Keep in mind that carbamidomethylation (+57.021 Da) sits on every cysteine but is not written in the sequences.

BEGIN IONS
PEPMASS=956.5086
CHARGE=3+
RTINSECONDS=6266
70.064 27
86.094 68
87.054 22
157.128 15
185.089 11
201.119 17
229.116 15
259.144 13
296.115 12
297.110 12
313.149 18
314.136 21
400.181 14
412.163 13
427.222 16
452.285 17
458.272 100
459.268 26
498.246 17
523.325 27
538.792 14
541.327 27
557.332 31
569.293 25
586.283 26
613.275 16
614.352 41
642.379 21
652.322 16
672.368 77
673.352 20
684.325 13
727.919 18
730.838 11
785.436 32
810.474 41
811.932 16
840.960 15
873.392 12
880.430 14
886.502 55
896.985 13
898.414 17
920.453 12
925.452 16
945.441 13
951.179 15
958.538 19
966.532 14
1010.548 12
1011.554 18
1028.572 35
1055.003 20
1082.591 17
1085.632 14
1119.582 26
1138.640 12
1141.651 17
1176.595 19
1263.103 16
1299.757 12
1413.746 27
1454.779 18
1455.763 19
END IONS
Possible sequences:
- LASVGITSVSGLAAADPSEIAATIDVPVSR	high
Chemical formula: C124H211N33O44
Monoisotopic mass: 2866.5288 Da
Mass error: -8.6 ppm
Matched intensity: 52%
Protein: Poly(3-hydroxyalkanoate) polymerase subunit PhaC (phaC, I3R9Z4)
Peak assignments:
- y4, 458.272
- y5, 557.332
- y6, 672.368
- y7, 785.436
- y8, 886.502
- y10, 1028.572
- y11, 1141.651
- y14, 1454.779
- b6, 541.327
- b7, 642.379
- b12, 1085.632
- b16, 1413.746
- y10-H2O, 1010.548
- y10-NH3, 1011.554
- y16-H2O++, 811.932
- b6-H2O, 523.325
- b9-H2O, 810.474
- b13-H2O, 1138.640
- ID internal, 229.116
- PSE internal, 314.136
- PSEIAA internal, 569.293
- immonium P, 70.064
- immonium L/I, 86.094

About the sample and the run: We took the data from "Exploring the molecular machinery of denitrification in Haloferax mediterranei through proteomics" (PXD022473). The sample analysed here came from Haloferax mediterranei ATCC 33500. Recorded for this sample: strain: R-4 (ATCC 33500); material: membrane fraction (detergent micelles); genotype: wild type; treatment: anaerobic with 50 mM nitrate (denitrifying); time: 6 days anaerobic incubation; medium: 20% salt water with 0.5% yeast extract; extract: Triton X-100 solubilised membrane proteins; method: reversed-phase peptide LC, positive ESI QTOF, Auto MS/MS. Proteins were digested with trypsin. Which fragmentation method? CID.